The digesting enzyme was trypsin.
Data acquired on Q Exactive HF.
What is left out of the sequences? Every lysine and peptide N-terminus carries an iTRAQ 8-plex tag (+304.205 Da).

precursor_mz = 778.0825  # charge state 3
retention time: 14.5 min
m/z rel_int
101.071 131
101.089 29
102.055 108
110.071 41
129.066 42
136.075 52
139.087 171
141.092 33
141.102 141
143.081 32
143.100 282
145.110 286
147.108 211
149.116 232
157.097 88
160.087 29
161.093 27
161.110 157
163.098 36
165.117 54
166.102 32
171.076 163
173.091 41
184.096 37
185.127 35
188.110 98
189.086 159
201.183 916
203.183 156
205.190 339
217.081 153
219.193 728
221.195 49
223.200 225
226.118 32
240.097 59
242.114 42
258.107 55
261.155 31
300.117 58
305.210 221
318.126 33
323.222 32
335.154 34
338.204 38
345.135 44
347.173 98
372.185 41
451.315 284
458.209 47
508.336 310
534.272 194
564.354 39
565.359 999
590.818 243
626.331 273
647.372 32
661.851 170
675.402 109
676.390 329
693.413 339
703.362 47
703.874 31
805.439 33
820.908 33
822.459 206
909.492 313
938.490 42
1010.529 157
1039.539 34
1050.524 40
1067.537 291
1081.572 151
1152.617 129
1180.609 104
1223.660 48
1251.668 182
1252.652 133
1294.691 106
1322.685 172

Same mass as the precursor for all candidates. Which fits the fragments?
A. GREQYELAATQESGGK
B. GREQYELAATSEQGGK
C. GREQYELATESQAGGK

Choice B, GREQYELAATSEQGGK.

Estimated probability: 99%
Fragment annotation:
- imm(Q), 101.071
- imm(E), 102.055
- imm(Y), 136.075
- AA internal, 143.081
- TS-18 internal, 171.076
- AT internal, 173.091
- LA internal, 185.127
- TS internal, 189.086
- SE internal, 217.081
- EQ-18 internal, 240.097
- EQ internal, 258.107
- TSE-18 internal, 300.117
- intact tag, 305.210
- TSE internal, 318.126
- SEQ internal, 345.135
- y1, 451.315
- y2, 508.336
- b6(2+), 534.272
- y3, 565.359
- b7(2+), 590.818
- b8(2+), 626.331
- b3, 647.372
- b9(2+), 661.851
- y4-18, 675.402
- y4-17, 676.390
- y4, 693.413
- b10-18(2+), 703.362
- y5-17, 805.439
- y5, 822.459
- y6, 909.492
- b5, 938.490
- y7, 1010.529
- a6, 1039.539
- b6-17, 1050.524
- b6, 1067.537
- y8, 1081.572
- y9, 1152.617
- b7, 1180.609
- a8, 1223.660
- b8, 1251.668
- a9, 1294.691
- b9, 1322.685